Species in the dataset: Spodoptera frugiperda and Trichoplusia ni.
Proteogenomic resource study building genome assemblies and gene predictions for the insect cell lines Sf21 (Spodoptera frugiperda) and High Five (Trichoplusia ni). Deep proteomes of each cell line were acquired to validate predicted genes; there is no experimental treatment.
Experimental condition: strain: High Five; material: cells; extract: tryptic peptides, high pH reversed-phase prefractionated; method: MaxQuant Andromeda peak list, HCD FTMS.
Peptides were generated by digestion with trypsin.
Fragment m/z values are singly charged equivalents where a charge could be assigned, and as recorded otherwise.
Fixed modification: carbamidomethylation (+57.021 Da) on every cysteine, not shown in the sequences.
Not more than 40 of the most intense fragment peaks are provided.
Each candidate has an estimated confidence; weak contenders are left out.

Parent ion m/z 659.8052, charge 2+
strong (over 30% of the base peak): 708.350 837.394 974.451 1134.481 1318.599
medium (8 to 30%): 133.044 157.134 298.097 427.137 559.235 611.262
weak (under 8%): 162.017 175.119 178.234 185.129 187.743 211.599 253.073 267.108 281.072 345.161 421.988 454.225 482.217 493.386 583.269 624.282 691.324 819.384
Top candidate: AICHEPCIYR - 0.99
Molecular formula: C56H87N17O16S2; Calculated monoisotopic mass: 1317.5958 Da; Precursor error: +0.0 ppm; Bonds covered: 6 of 9; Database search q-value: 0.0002; From protein: NFX1-type zinc finger-containing protein 1-like (LOC113498514, A0A7E5W1E6); Position in protein: 1316-1325; Stretches of unproven order: P6-Y9
Ion assignments: 708.35 -> y5, 974.45 -> y7, 1134.48 -> y8, 1318.60 -> parent, 837.39 -> y6, 157.13 -> a2, 298.10 -> internal-CH, 133.04 -> imm(C(cam)), 427.14 -> internal-CHE, 611.26 -> b5, 559.24 -> y8-NH3(2+), 175.12 -> y1, 267.11 -> internal-HE, 482.22 -> b4, 454.23 -> a4, 345.16 -> b3, 583.27 -> a5, 819.38 -> y6-H2O, 624.28 -> y9(2+), 185.13 -> b2, 691.32 -> y5-NH3